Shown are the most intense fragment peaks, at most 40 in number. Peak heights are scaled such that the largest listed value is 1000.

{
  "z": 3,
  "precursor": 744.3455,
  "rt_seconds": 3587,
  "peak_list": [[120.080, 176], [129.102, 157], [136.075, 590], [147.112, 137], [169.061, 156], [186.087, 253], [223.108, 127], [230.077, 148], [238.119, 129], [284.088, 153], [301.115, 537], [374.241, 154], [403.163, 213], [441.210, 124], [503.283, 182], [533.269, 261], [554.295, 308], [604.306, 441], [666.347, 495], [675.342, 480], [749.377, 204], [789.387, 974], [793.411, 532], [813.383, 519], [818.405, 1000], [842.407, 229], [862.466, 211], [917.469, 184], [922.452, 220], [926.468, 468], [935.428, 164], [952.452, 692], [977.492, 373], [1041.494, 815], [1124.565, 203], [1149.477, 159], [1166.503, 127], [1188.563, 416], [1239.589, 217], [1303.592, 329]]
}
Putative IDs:
1. QDTFKESTDNLYNAATQER	0.90
Molecular formula: C93H143N27O37
Calculated monoisotopic mass: 2230.0138 Da
Precursor mass error: +0.4 ppm
Matched intensity: 31%
Cleavages seen: 6 of 18
Species: Pisum sativum
Precursor neutral mass: 2230.015 Da
Fragment ions: {"imm(F)": 120.080, "imm(Y)": 136.075, "y4+": 533.269, "y5+": 604.306, "y6+": 675.342, "y7+": 789.387, "y8-NH3+": 935.428, "y8+": 952.452, "b10-NH3+": 1149.477, "b10+": 1166.503}
Probable second peptide in the scan: ANDFDLM(+15.99)YEQVK/2 at m/z 744.84, with y1+ 147.112, b2+ 186.087, b3+ 301.115, y3+ 374.241, y4+ 503.283, y5+ 666.347, y6+ 813.383, y7+ 926.468, y8+ 1041.494, y9+ 1188.563, y10+ 1303.592

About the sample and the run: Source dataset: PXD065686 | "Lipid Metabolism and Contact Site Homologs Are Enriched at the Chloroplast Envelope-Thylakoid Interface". Derived from Lathyrus oleraceus. The study asks how lipids move from the chloroplast envelope to the thylakoid membrane, testing for direct membrane contacts. Pea chloroplast membranes were split into inner envelope and thylakoid fractions and then separated on continuous sucrose gradients. Serial gradient fractions were profiled by proteomics to find proteins enriched in an intermediate-density membrane population. Experimental condition: material: chloroplast membrane fraction; extract: sucrose gradient membrane fraction, in-gel tryptic digest. The enzyme used for digestion was trypsin. Acquired on Orbitrap Eclipse.